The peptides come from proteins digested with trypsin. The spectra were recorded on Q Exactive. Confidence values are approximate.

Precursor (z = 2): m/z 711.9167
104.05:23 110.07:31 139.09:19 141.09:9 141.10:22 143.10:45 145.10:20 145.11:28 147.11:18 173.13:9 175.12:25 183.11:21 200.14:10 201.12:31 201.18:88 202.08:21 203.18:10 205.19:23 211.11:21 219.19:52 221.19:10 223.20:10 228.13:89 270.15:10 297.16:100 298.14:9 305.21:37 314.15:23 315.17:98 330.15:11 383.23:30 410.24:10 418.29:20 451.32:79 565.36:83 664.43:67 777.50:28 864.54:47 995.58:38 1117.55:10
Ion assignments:
104.05	imm M
173.13	int SL-CO
183.11	int SL-H2O
200.14	a2
201.12	int SL
202.08	int NS
211.11	b2-NH3
228.13	b2
297.16	b3-H2O
298.14	b3-NH3
315.17	b3
410.24	b4-H2O
451.32	y1
565.36	y2
664.43	y3
777.50	y4
864.54	y5
995.58	y6
Assignment: LNSLMSLVNK(+304.21) - 99%
Elemental formula: C55[13C]7H111N16[15N]O18S | Error: -2.1 ppm | Intensity explained: 59% | Cleavages seen: 8 of 9 | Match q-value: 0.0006 | Residues the ladder does not order: L1-N2